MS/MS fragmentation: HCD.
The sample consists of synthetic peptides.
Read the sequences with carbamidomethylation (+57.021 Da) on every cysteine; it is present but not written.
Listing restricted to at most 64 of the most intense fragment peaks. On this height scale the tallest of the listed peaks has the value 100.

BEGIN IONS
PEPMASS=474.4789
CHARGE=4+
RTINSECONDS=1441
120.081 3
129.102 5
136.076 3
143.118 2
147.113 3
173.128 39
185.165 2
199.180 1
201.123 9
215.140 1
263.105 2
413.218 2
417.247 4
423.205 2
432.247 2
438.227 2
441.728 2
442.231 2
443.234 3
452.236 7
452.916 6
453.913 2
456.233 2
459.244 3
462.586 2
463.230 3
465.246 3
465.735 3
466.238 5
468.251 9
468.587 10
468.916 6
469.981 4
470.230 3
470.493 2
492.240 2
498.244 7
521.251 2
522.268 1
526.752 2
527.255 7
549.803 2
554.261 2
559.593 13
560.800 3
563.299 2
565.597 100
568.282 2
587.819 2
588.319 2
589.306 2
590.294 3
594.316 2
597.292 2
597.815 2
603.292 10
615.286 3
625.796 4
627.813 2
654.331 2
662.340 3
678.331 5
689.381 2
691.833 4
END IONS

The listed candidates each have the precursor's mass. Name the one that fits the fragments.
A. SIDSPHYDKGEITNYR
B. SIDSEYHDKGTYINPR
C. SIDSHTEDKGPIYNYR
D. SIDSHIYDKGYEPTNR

Select C (SIDSHTEDKGPIYNYR). The counts of b and y ions that match are 6 for A, 5 for B, 10 for C and 6 for D.

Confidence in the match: high, 99%
Explained peaks:
| m/z | ion |
|---|---|
| 136.08 | Imm-Y |
| 173.13 | a2 |
| 201.12 | b2 |
| 413.22 | y6^2 |
| 441.73 | y7^2 |
| 442.23 | y7^2 13C |
| 469.98 | precursor-H2O^4 |
| 470.23 | precursor-NH3^4 |
| 498.24 | y12^3 |
| 527.26 | y13^3 |
| 554.26 | int IYNY |
| 565.60 | y14^3 |
| 603.29 | y15^3 |
| 615.29 | y4 |
| 627.81 | y10^2 |
| 678.33 | y11^2 |